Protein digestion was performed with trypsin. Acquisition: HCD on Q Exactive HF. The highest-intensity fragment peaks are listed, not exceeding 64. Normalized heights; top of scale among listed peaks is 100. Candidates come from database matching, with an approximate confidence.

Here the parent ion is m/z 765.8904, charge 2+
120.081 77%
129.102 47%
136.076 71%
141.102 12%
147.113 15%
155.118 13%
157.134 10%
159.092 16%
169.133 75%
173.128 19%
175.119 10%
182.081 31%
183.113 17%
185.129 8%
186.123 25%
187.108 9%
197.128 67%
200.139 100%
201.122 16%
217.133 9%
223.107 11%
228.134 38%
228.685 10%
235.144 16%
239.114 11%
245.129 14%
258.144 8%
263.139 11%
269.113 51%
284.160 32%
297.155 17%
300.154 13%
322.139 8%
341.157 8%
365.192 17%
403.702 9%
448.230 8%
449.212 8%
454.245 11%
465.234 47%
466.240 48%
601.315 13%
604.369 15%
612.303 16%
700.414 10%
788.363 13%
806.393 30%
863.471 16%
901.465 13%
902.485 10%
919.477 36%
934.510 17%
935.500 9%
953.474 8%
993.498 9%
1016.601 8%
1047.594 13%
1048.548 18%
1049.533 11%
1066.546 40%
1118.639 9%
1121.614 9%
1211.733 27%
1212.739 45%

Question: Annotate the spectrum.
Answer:
ion	m/z
y1 +Y	182.081
y2 +S	269.113
y4 +PV	465.234
y5 +F	612.303
b2 +IN	228.134
b3 +H	365.192
b4 +T	466.240
b7 +PGW	806.393
b7^2	403.702
b8 +I	919.477
b9 +F	1066.546
b4-H2O	448.230
b4-NH3	449.212
b8-H2O	901.465
a2	200.139
internal-PV-CO	169.133
internal-VS	187.108
internal-PV	197.128
internal-FP-CO	217.133
internal-HT	239.114
internal-FP	245.129
internal-PVS	284.160
internal-PGWI	454.245
internal-PGWIF	601.315
imm F	120.081
imm Y	136.076
imm W	159.092

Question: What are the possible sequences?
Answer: INHTPGWIFPVSY [99%]

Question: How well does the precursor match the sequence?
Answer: Theory gives m/z 765.8906; the error is then -0.3 ppm.

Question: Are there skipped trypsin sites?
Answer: Count: 0.

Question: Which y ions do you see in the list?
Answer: y1, y2, y4 and y5.

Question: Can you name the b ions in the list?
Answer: b2, b3, b4, b7, b8 and b9.